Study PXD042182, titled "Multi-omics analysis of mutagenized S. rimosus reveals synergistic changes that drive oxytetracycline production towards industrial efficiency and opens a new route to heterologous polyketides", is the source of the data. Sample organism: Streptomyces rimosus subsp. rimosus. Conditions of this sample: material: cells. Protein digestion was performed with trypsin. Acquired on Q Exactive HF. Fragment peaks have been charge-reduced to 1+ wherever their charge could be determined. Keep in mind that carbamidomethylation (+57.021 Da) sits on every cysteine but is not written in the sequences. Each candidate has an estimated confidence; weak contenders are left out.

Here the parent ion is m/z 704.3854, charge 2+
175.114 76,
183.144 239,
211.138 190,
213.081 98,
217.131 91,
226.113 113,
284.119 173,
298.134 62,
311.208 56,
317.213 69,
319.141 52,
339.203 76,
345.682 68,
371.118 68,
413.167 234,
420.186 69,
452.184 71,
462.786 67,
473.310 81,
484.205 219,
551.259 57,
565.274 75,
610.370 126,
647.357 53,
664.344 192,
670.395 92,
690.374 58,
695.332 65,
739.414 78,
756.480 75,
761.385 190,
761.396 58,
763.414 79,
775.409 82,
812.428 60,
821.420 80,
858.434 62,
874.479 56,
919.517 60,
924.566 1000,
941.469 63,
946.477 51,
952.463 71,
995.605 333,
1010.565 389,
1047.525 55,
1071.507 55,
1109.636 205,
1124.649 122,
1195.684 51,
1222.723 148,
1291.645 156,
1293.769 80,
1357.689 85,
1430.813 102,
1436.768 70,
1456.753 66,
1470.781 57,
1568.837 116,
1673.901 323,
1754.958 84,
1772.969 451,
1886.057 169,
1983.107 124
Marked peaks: y(8)+ (756.48), y(10)+ +PA (924.57), y(10)++ (462.79), y(11)+ +A (995.61), y(12)+ +E (1124.65), y(13)+ +A (1195.68), b(4)+ (413.17), b(5)+ +A (484.21)
Match: DPAEAPAGGLGAILR - 0.90
Share of listed intensity explained: 26%; Bond coverage: 5 of 14; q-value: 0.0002; Organism: Streptomyces rimosus; Order not fixed by the main ion series: D1-P2, P6-A7, G8-R15